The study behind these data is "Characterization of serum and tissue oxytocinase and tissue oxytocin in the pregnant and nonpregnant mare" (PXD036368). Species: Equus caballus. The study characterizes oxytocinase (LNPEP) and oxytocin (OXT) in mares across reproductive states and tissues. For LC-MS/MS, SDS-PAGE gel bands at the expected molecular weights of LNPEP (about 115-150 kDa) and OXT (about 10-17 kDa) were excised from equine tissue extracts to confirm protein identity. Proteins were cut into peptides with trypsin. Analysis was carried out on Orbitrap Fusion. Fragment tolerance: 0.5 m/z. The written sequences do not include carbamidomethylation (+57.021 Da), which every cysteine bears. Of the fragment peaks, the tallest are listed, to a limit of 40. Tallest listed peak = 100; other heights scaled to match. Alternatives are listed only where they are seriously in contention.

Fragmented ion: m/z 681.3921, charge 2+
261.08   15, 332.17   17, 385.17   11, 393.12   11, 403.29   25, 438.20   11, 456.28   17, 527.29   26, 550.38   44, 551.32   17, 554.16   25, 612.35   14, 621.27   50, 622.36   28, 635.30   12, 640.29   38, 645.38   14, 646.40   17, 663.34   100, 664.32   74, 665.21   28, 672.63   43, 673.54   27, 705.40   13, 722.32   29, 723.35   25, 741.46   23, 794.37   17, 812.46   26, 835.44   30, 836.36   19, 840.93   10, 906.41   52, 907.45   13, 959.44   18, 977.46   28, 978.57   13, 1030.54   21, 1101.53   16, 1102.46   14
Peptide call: TGILAAITAFAANK
How sure: near certain, 99%
PTMs: none
Cleavages seen: 9 of 13
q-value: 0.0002
Neutral mass: 1360.770 Da
Identified fragments:
y2 261.08
y3 332.17
b4 385.17
y4 403.29
b5-H2O 438.20
b5 456.28
b6 527.29
y5 550.38
y5+i 551.32
a7 612.35
y6 621.27
b7 640.29
precursor-H2O²⁺ 672.63
y7 722.32
b8 741.46
b9-H2O 794.37
b9 812.46
y8 835.44
y8+i 836.36
y9 906.41
y9+i 907.45
b10 959.44
y10 977.46
y10+i 978.57
b11 1030.54
b12 1101.53